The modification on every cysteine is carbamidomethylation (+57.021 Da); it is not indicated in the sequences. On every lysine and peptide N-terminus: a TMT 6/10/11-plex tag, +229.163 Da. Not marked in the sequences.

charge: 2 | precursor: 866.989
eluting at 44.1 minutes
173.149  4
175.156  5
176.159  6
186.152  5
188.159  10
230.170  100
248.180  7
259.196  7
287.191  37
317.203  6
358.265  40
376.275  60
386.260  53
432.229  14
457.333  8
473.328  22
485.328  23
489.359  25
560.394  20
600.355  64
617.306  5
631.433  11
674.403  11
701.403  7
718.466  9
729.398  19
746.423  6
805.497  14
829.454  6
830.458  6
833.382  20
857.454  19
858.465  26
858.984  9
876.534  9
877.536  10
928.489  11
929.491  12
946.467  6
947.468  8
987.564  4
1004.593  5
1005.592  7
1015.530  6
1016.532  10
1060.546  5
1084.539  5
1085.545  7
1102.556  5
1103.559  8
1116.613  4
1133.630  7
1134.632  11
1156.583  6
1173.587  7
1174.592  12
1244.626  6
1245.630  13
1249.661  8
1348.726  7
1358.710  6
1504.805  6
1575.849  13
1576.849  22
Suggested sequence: GVVDEQASSAALK
Reliability: 90%
Modified residues: only the fixed ones | Theoretical neutral mass: 1731.9773 Da | Backbone bonds with an ion: 12 of 12 | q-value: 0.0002 | Species: Mus musculus | Neutral mass: 1731.963 Da
Matched peaks: 230.170 [intact tag] | 600.355 [b4] | 376.275 [y1] | 386.260 [b2] | 358.265 [a2] | 287.191 [b1] | 489.359 [y2] | 485.328 [b3] | 560.394 [y3] | 857.454 [b6] | 729.398 [b5] | 805.497 [y6] | 929.491 [b7 isotope] | 928.489 [b7] | 631.433 [y4] | 877.536 [y7 isotope] | 876.534 [y7] | 718.466 [y5] | 457.333 [a3] | 701.403 [a5] | 1173.587 [b10] | 259.196 [a1] | 1133.630 [y9] | 1244.626 [b11] | 1015.530 [b8] | 1102.556 [b9] | 1084.539 [b9-H2O] | 1004.593 [y8] | 1116.613 [y9-NH3] | 987.564 [y8-NH3]
Likely co-fragmented peptide: SDANTDLIGGSPK, 2+, precursor 866.98. Ions: 432.229 [b2] | 473.328 [y2] | 617.306 [b4] | 674.403 [y5] | 833.382 [b6] | 946.467 [b7]

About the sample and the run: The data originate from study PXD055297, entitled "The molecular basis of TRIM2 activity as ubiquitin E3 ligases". Species listed for the study: Homo sapiens and Mus musculus. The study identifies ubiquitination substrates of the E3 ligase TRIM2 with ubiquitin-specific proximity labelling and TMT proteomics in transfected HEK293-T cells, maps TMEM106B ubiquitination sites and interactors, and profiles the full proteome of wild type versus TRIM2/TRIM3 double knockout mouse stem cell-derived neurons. Experimental condition: method: TMT isobaric labelling, high pH reversed-phase fractionation, nanoLC-MS/MS DDA; fraction: fraction 10. Protease used: trypsin. Which fragmentation method? HCD.